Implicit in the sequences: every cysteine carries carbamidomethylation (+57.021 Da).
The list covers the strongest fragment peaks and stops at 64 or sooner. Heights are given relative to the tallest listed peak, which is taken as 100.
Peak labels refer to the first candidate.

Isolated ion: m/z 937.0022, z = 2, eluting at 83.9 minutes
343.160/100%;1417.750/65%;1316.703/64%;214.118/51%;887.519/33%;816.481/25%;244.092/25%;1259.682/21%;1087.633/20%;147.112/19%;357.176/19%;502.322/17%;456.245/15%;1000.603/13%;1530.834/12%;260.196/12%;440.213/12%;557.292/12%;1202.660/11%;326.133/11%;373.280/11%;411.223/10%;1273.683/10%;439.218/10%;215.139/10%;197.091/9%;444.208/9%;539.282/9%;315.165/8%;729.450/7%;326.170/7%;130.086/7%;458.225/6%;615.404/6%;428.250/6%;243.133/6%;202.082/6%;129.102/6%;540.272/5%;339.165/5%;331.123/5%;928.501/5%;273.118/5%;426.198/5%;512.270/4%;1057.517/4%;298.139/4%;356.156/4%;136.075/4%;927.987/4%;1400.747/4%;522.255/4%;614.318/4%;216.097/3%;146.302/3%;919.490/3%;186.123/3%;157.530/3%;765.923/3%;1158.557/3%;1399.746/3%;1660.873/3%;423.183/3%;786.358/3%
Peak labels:
129.10 y1-H2O+
130.09 y1-NH3+
147.11 y1+
186.12 a2+
197.09 b2-NH3+
202.08 internal SN
214.12 b2+
215.14 internal LT
216.10 internal TGG
243.13 internal EL
244.09 internal NE
260.20 y2+
273.12 internal ASN
315.17 a3+
326.13 b3-NH3+
331.12 internal TGGD
339.17 internal NEL-H2O
343.16 b3+
357.18 internal NEL
373.28 y3+
428.25 a4+
439.22 b4-NH3+
444.21 internal SNIE
456.25 b4+
458.23 internal NELT
502.32 y4+
539.28 b5-H2O+
557.29 b5+
614.32 b6+
615.40 y5+
729.45 y6+
765.92 y15++
786.36 b8+
816.48 y7+
887.52 y8+
927.99 precursor-H2O++
1000.60 y9+
1057.52 b11+
1087.63 y10+
1202.66 y11+
1259.68 y12+
1316.70 y13+
1399.75 y14-H2O+
1400.75 y14-H2O+ isotope
1417.75 y14+
1530.83 y15+
Potential peptides: {"VNELTGGDSLASNIELIK": 0.99}
Elemental formula: C80H137N21O30
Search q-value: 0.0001
Protein match: Pseudouridine-5'-phosphate glycosidase (Mp_5g10270, A0AAF6BGW0)
Neutral mass: 1871.990 Da

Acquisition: The specimen is from Marchantia polymorpha. Conditions of this sample: run type: fraction series; material: thallus with rhizoids; pooled conditions: Tak-1, Tak-2, Mpfer-1, Mpmri-1; extract: strong cation exchange fractionation; fraction: SCX fraction 5. The protease used was trypsin. Setup: Q Exactive Plus, HCD.